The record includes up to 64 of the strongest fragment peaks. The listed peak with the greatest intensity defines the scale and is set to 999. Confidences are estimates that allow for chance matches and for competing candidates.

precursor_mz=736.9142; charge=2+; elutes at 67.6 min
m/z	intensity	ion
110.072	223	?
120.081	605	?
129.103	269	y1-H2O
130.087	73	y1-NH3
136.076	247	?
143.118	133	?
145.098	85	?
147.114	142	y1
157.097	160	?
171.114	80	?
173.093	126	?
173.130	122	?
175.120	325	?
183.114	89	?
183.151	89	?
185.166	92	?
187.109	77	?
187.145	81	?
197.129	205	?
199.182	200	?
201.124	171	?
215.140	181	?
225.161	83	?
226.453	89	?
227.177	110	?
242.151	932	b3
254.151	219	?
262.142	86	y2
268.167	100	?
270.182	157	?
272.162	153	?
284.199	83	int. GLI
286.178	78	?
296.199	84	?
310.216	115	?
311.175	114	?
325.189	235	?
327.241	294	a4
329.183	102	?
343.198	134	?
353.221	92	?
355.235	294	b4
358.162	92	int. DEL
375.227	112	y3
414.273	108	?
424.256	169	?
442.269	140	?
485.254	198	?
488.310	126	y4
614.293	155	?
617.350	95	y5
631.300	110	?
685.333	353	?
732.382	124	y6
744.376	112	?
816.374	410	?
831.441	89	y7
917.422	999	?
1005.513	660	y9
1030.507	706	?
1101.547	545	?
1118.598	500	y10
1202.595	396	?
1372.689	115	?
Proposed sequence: AGLILSSVDELIDK, 0.99
Modifications: none
Monoisotopic mass: 1471.8134 Da
Backbone bonds with an ion: 10 of 13
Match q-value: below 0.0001
Precursor neutral mass: 1471.814 Da

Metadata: Digestion: trypsin. Fragmentation technique: HCD.